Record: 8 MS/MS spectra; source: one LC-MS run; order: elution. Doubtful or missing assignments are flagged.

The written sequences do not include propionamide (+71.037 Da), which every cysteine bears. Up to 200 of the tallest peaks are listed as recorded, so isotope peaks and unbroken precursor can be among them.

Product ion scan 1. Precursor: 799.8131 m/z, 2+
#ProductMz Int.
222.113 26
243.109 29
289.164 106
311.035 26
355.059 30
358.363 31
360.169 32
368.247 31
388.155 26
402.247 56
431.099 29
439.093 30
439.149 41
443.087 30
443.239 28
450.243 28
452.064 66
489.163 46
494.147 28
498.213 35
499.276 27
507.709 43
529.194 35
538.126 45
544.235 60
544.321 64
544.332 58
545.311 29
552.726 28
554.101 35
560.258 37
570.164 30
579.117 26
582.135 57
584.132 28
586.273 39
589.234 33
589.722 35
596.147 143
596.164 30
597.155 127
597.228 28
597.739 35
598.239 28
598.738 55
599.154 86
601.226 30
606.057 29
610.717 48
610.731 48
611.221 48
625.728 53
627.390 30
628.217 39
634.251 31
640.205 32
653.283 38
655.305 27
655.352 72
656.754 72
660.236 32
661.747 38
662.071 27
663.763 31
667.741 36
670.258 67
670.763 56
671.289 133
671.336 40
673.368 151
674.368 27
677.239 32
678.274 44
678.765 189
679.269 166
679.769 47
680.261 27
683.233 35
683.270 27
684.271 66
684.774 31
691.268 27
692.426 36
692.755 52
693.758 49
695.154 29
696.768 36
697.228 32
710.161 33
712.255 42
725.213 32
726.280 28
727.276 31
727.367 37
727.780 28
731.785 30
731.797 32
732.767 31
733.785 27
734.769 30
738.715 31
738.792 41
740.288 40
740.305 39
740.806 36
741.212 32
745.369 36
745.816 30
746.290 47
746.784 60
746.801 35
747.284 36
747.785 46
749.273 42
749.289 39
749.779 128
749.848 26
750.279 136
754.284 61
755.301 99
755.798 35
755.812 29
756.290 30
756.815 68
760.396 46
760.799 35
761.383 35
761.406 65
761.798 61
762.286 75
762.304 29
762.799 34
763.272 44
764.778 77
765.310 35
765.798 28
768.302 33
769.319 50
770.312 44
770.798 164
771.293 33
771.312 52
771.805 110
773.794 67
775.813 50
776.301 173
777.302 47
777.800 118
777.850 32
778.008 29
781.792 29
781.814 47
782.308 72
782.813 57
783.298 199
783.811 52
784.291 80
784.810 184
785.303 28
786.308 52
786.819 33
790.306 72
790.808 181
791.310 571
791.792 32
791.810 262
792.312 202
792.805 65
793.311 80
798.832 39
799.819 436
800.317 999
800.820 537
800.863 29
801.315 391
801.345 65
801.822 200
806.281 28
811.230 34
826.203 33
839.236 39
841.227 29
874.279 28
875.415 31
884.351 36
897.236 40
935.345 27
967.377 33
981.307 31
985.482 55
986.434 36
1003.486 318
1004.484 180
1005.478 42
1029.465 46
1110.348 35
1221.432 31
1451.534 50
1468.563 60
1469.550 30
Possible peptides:
* QNYHQDSEAAINR with an iron(III) ion in place of three protons (+52.911 Da) (unlocalised): 90%
Fragment ions:
243.109 b2
289.164 y2
402.247 y3
544.321 y5
597.228 y10^2
653.283 b5-18
655.352 y6-18
670.258 y11-17^2
670.763 y11-17^2 13C
671.289 b5
673.368 y6
674.368 y6 13C
678.765 y11^2
679.269 y11^2 13C
679.769 y11^2 13C2
727.276 y12-17^2
727.780 y12-17^2 13C
760.396 y7
790.808 precursor-18^2
791.310 precursor-17^2
791.810 precursor-17^2 13C
792.312 precursor-17^2 13C2
799.819 precursor^2
839.236 b6

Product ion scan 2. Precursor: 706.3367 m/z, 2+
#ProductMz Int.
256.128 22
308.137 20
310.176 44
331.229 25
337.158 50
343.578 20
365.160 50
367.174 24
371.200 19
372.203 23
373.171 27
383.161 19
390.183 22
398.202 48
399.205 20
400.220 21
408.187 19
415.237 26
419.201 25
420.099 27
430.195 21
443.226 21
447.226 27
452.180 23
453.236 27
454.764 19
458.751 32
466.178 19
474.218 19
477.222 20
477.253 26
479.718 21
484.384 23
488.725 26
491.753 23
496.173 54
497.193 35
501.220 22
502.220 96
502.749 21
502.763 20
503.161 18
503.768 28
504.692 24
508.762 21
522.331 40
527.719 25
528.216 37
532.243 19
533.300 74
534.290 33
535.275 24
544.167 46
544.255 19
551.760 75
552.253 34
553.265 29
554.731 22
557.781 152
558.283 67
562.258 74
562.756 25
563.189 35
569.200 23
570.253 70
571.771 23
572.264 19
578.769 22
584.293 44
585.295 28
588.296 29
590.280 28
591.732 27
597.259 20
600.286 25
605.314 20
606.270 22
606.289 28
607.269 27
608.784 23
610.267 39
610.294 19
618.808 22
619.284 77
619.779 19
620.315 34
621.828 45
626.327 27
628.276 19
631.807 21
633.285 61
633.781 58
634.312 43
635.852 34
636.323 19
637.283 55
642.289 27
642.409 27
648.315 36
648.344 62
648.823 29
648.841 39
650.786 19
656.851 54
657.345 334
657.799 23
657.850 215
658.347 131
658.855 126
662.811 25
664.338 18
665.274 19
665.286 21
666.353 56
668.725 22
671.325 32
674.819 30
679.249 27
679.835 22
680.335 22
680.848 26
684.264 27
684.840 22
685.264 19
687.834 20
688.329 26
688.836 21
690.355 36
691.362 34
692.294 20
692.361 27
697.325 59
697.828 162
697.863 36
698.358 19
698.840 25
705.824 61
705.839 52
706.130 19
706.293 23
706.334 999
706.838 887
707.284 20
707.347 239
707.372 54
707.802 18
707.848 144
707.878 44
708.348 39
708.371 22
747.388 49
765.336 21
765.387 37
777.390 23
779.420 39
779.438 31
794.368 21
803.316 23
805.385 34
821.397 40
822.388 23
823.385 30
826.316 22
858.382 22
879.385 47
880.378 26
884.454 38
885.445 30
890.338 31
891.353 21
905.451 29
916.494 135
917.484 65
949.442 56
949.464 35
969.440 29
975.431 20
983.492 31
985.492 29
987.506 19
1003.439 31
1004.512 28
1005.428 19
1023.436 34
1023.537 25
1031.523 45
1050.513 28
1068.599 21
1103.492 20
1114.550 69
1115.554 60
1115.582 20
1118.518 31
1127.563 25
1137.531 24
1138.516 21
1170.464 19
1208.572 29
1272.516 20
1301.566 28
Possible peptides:
* AKT[Phospho]DHGAEIVYK: 99%
Fragment ions:
310.176 y2
398.202 b4-98
399.205 b4-98 13C
453.236 b9-98^2
458.751 y8^2
502.220 b9^2
502.763 b10-98^2
522.331 y4
535.275 b5-98
551.760 b10^2
557.781 y10-98^2
558.283 y10-98^2 13C
584.293 b11-98^2
621.828 y11-98^2
633.285 b11^2
657.345 precursor-98^2
657.850 precursor-98^2 13C
658.347 precursor-98^2 13C2
658.855 precursor-98^2 13C3
697.325 precursor-18^2
697.828 precursor-17^2
706.334 precursor^2
706.838 precursor^2 13C
779.438 y7
890.338 b8
905.451 b9-98
916.494 y8
975.431 a9
1003.439 b9
1004.512 b10-98
1031.523 y9
1114.550 y10-98
1115.554 y10-98 13C

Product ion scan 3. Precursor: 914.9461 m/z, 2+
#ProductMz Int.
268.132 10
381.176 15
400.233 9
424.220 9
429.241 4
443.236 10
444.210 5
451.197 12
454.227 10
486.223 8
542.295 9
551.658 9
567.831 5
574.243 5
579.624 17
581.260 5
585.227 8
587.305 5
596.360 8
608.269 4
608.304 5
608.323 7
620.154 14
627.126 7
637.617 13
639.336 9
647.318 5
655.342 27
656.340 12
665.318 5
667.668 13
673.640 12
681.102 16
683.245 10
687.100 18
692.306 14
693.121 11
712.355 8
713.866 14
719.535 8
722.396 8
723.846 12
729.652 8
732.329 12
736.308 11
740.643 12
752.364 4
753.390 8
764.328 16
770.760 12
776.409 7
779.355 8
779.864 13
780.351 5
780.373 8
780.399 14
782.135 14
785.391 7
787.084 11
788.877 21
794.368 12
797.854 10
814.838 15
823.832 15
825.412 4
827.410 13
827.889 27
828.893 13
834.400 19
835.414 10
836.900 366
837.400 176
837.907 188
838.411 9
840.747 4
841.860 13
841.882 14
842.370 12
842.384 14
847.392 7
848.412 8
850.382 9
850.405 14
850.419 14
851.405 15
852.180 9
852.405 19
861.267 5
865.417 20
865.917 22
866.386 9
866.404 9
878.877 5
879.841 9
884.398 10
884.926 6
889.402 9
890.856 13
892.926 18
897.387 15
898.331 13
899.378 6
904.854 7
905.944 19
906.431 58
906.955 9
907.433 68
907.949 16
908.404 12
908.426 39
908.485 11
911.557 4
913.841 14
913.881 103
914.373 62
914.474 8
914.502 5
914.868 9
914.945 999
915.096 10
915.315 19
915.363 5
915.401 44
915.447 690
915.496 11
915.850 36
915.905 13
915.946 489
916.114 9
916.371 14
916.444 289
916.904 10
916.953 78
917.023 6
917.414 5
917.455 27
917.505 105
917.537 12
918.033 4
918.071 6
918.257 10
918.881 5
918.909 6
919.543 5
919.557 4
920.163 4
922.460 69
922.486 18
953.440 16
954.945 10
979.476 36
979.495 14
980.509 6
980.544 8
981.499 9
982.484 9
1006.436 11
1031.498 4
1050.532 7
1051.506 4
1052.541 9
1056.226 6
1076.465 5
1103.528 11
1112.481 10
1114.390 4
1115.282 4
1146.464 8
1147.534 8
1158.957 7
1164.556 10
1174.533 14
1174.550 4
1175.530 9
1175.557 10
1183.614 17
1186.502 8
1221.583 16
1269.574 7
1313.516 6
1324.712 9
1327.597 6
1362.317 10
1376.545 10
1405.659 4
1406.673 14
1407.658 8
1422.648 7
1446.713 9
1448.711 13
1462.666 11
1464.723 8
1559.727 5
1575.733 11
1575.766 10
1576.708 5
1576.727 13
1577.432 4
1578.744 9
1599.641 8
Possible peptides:
* VGPP[Oxidation]GPSGNAGPP[Oxidation]GP[Oxidation]P[Oxidation]GPAGK: 55%
* VGPP[Oxidation]GPSGNAGPP[Oxidation]GPP[Oxidation]GP[Oxidation]AGK: 5%
* something else: 40%
Localization is not certain.
Fragment ions for the first candidate:
381.176 internal-PP[Oxidation]GP[Oxidation]
424.220 b5
429.241 y5
542.295 y6
608.304 b7
647.318 b8-18
655.342 y7
656.340 y7 13C
665.318 b8
712.355 y8
779.355 b9
779.864 y18-17^2
780.351 b9 13C
825.412 y9
827.889 y19-18^2
836.900 y19^2
837.400 y19^2 13C
837.907 y19^2 13C2
838.411 y19^2 13C3
850.405 b10
851.405 b10 13C
865.417 y20^2
865.917 y20^2 13C
889.402 b11-18
905.944 precursor-18^2
906.431 precursor-17^2
907.433 b11
914.945 precursor^2
922.460 y10
979.476 y11
1050.532 y12
1147.534 y13-17
1164.556 y13
1174.533 b14
1175.530 b14 13C
1221.583 y14
1269.574 b15-18
1405.659 y16
1462.666 y17
1575.733 y18
1576.727 y18 13C

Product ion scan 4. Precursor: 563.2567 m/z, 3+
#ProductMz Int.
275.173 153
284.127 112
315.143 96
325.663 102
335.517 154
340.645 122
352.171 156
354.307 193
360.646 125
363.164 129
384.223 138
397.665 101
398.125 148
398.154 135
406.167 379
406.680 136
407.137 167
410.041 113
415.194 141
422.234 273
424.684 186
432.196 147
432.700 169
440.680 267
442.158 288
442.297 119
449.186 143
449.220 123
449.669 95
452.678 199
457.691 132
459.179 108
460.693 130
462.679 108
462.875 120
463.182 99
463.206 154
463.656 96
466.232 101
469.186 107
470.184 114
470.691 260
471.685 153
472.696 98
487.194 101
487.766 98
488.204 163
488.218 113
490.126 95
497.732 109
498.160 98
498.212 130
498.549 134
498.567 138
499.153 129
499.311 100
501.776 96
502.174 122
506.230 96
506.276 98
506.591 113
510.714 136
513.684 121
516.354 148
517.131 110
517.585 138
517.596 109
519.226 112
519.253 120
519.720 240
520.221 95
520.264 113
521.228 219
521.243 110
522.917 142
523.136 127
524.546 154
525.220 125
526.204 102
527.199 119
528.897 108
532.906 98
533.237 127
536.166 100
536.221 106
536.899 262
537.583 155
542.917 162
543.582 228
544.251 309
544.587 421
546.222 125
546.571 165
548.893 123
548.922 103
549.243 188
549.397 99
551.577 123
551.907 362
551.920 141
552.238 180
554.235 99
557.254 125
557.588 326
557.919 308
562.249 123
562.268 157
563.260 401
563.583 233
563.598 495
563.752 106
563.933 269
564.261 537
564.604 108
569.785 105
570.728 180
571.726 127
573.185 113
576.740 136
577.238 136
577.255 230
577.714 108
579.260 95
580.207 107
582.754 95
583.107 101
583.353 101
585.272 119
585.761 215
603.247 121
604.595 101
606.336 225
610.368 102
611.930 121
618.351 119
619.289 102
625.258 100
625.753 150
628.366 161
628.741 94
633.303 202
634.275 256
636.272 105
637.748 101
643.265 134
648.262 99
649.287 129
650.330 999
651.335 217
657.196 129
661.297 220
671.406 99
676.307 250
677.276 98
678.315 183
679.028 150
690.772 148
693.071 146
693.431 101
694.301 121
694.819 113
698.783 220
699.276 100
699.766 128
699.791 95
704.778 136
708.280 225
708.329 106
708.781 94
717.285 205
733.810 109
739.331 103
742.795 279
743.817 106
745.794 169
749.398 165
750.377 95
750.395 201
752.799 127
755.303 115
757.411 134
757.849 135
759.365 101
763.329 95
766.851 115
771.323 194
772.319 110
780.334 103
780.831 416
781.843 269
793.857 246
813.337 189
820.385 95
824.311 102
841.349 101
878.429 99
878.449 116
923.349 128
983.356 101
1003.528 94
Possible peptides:
* KKELEEEVNNFQK plus an iron(III) ion in place of three protons (+52.911 Da), site not determined: 90%
Fragment ions:
275.173 y2
325.663 y5^2
422.234 y3
470.184 b7^2
510.714 b8-18^2
519.253 y4-17
519.720 b8^2
520.221 b8^2 13C
557.254 precursor-18^3
557.588 precursor-17^3
557.919 precursor-17^3 13C
576.740 b9^2
577.238 b9^2 13C
610.368 b5-18
625.258 b10-17^2
628.366 b5
633.303 y5-17
650.330 y5
651.335 y5 13C
698.783 b11-17^2
749.398 y6
757.411 b6
771.323 b12^2
780.334 y12^2

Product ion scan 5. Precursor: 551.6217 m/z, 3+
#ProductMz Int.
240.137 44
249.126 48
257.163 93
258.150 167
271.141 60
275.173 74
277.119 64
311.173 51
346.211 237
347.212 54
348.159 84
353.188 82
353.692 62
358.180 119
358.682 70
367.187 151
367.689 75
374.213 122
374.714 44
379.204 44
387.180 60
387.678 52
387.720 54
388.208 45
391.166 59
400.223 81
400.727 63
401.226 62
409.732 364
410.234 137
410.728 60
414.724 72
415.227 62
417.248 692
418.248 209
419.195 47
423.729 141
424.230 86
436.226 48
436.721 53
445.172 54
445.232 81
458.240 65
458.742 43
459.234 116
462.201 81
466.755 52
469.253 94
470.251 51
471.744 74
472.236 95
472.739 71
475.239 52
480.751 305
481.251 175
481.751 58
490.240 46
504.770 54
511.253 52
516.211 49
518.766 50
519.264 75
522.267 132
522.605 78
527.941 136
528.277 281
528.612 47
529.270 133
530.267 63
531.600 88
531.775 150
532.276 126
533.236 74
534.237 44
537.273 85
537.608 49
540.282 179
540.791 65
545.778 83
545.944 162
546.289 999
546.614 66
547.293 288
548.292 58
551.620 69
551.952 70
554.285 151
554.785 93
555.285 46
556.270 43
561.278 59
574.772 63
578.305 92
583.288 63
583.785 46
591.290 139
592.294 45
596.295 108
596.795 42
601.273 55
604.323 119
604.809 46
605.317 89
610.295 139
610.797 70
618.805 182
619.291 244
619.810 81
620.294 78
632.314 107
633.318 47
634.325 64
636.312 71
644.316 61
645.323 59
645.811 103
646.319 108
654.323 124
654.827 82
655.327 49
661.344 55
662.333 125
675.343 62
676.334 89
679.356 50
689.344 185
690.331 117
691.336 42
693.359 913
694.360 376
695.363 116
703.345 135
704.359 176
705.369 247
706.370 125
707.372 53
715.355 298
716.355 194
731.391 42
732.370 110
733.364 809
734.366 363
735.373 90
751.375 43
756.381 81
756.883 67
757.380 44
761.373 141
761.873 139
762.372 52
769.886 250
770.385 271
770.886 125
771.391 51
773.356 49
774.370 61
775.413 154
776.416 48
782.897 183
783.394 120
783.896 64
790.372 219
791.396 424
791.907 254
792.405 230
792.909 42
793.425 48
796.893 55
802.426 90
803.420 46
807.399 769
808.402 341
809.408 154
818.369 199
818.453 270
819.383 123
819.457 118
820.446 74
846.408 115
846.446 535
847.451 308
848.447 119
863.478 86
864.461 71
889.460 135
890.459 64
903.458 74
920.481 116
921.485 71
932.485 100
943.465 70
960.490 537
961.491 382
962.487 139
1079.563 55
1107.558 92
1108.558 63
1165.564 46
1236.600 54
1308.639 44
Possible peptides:
* AATS[Dehydrated]RYTLNFEAAQK: 65%
* AAT[Dehydrated]SRYTLNFEAAQK: 15%
* AATSRYT[Dehydrated]LNFEAAQK: 5%
* something else: 15%
Localization is not certain.
Fragment ions for the first candidate:
249.126 internal-FE-28
257.163 y2-18
258.150 y2-17
271.141 internal-AAQ
275.173 y2
277.119 internal-FE
346.211 y3
347.212 y3 13C
348.159 internal-FEA
358.180 b7-18^2
358.682 b7-18^2 13C
367.187 b7^2
367.689 b7^2 13C
400.223 y4-17
414.724 b8-18^2
415.227 b8-18^2 13C
417.248 y4
418.248 y4 13C
419.195 internal-FEAA
423.729 b8^2
424.230 b8^2 13C
462.201 internal-NFEA
469.253 b5
471.744 b9-18^2
472.236 b9-17^2
472.739 b9-17^2 13C
480.751 b9^2
481.251 b9^2 13C
481.751 b9^2 13C2
490.240 internal-TS[Dehydrated]RY
527.941 y14^3
528.277 y5-18
529.270 y5-17
545.778 b10-17^2
545.944 precursor-17^3
546.289 y5
547.293 y5 13C
548.292 y5 13C2
551.620 precursor^3
551.952 precursor^3 13C
554.285 b10^2
554.785 b10^2 13C
555.285 b10^2 13C2
604.323 a6
610.295 b11-17^2
610.797 b11-17^2 13C
618.805 b11^2
632.314 b6
633.318 b6 13C
645.811 b12-17^2
654.323 b12^2
654.827 b12^2 13C
655.327 b12^2 13C2
662.333 y11-17^2
675.343 y6-18
676.334 y6-17
693.359 y6
694.360 y6 13C
695.363 y6 13C2
705.369 y12^2
715.355 b7-18
716.355 b7-18 13C
733.364 b7
734.366 b7 13C
735.373 b7 13C2
782.897 y14-17^2
783.394 y14-17^2 13C
783.896 y14-17^2 13C2
790.372 y7-17
791.396 y14^2
807.399 y7
808.402 y7 13C
809.408 y7 13C2
818.453 a8
819.457 a8 13C
846.446 b8
847.451 b8 13C
848.447 b8 13C2
903.458 y8-17
920.481 y8
921.485 y8 13C
943.465 b9-17
960.490 b9
961.491 b9 13C
962.487 b9 13C2
1079.563 a10
1107.558 b10
1108.558 b10 13C
1236.600 b11

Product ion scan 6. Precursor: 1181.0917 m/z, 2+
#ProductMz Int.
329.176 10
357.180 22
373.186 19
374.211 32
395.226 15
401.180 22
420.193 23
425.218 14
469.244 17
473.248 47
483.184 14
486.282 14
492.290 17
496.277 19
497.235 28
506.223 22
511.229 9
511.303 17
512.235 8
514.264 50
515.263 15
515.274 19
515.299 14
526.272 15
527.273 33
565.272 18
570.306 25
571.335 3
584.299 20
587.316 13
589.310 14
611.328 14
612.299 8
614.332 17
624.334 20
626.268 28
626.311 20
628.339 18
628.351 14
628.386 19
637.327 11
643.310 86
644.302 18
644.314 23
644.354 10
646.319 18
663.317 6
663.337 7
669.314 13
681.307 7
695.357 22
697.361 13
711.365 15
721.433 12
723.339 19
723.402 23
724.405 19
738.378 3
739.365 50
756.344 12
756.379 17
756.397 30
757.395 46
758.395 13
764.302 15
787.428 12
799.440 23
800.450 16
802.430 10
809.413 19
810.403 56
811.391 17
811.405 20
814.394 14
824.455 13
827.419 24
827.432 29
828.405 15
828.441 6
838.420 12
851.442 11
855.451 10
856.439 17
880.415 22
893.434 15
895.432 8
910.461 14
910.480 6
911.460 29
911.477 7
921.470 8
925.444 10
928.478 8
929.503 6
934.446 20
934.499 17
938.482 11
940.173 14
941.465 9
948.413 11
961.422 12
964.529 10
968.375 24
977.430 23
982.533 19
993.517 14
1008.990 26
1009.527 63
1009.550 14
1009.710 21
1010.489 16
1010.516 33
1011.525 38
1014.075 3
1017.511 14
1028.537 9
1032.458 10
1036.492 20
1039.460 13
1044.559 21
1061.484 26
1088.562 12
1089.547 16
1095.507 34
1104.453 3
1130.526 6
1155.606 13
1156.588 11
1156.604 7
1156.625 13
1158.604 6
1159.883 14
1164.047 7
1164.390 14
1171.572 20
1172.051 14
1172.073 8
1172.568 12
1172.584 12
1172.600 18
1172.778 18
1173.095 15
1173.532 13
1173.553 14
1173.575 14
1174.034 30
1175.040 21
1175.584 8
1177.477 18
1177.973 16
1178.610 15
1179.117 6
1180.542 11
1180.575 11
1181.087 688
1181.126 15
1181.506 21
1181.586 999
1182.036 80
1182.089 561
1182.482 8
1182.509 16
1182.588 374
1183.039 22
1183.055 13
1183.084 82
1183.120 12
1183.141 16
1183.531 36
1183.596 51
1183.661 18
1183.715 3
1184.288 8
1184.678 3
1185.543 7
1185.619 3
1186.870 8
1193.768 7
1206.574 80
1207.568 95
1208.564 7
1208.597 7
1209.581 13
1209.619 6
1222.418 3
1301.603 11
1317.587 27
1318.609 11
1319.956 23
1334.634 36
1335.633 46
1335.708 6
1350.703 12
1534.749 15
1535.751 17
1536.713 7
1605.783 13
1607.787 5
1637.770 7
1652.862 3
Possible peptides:
* NATNIELATVQPGQNFHMFTK: 99%
Fragment ions:
357.180 internal-NIE
373.186 a4
395.226 y3
401.180 b4
497.235 b5-17
514.264 b5
515.263 b5 13C
526.272 y4
626.268 b6-17
643.310 b6
644.314 b6 13C
663.337 y5
738.378 b7-18
739.365 b7-17
756.397 b7
799.440 a8
800.450 a8 13C
809.413 b8-18
810.403 y6
811.405 y6 13C
827.432 b8
828.441 b8 13C
851.442 y15-17^2
910.461 b9-18
911.460 b9-17
928.478 b9
1009.527 b10-18
1010.516 b10-17
1011.525 b10-17 13C
1088.562 y19^2
1155.606 b11
1156.604 b11 13C
1172.600 precursor-17^2
1173.095 precursor-17^2 13C
1181.087 precursor^2
1181.586 precursor^2 13C
1182.089 precursor^2 13C2
1182.588 precursor^2 13C3
1206.574 y10
1207.568 y10 13C
1208.564 y10 13C2
1317.587 y11-17
1334.634 y11
1335.633 y11 13C
1534.749 y13
1535.751 y13 13C
1605.783 y14

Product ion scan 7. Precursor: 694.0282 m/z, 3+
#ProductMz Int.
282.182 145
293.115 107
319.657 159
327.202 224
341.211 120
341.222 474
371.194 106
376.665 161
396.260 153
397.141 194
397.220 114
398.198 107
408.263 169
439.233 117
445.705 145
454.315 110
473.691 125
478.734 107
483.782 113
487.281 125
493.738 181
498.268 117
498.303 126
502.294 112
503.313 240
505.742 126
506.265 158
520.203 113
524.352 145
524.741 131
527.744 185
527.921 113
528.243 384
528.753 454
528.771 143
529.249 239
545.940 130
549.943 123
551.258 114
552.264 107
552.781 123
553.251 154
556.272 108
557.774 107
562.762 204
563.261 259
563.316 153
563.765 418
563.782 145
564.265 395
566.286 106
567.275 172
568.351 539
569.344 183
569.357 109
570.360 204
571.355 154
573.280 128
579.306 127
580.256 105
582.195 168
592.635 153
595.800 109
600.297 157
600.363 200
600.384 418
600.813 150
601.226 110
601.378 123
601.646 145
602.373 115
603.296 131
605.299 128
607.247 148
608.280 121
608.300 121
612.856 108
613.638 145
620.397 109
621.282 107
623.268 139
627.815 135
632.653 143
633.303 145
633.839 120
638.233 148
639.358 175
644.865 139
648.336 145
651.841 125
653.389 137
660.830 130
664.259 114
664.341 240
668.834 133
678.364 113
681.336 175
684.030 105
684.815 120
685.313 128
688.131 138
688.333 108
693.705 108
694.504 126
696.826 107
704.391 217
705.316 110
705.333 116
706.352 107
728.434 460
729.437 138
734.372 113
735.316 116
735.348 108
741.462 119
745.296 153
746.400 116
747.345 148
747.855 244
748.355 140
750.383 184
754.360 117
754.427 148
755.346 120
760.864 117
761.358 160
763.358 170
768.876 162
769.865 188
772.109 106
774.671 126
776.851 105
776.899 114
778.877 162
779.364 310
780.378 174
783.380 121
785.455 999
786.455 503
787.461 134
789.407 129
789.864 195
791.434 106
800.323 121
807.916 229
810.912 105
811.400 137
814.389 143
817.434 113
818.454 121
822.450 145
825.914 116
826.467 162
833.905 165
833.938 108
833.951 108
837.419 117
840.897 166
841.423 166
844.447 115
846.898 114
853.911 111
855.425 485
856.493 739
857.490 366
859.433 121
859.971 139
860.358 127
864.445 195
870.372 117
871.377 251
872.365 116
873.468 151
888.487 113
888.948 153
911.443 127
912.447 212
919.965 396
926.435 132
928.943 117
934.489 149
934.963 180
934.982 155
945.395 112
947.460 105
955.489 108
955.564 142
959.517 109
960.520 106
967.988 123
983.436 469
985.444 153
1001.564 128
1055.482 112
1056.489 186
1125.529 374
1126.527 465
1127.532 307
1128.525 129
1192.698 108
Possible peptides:
* LVQIEYALAAVAGGAPSVGIK, carrying an iron(III) ion in place of three protons (+52.911 Da) at an undetermined site: 40%
* something else: 60%
Fragment ions:
327.202 y7-18^2
341.222 b3
503.313 y5
600.363 y6
653.389 y7-18
728.434 y8
729.437 y8 13C
785.455 y9
786.455 y9 13C
787.461 y9 13C2
856.493 y10
857.490 y10 13C
870.372 b7
955.564 y11
983.436 b8
1125.529 b10
1126.527 b10 13C
1127.532 b10 13C2
1192.698 y14-18

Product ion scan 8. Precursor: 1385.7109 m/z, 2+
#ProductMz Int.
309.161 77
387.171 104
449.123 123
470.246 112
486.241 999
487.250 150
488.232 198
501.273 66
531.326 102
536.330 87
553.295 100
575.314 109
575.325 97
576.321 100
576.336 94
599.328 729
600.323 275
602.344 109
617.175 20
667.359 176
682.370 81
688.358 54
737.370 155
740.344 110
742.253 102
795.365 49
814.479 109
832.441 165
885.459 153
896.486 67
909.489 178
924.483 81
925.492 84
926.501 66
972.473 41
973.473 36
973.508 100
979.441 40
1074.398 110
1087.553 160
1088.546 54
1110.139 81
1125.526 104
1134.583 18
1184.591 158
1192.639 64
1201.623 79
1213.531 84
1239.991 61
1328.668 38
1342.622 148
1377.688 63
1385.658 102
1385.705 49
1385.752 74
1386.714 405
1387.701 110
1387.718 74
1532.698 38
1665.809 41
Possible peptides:
* [Formyl]-NIMVIPDLYLNAGGVTVSYFEWLK: 40%
* something else: 60%
Fragment ions:
387.171 b3
486.241 b4
575.314 y4
599.328 b5
885.459 y6
924.483 b8
925.492 b8 13C
926.501 b8 13C2
972.473 y7
973.473 y7 13C
1087.553 b9
1134.583 y20-17^2
1192.639 y21^2
1328.668 y11

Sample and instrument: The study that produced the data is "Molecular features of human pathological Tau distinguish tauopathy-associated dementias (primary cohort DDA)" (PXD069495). Sample species: Homo sapiens. Conditions of this sample: material: cerebral cortex; clinical group: Alzheimer disease; extract: sarkosyl-insoluble fraction. Protein cleavage by trypsin. The mass spectrometer was timsTOF Pro.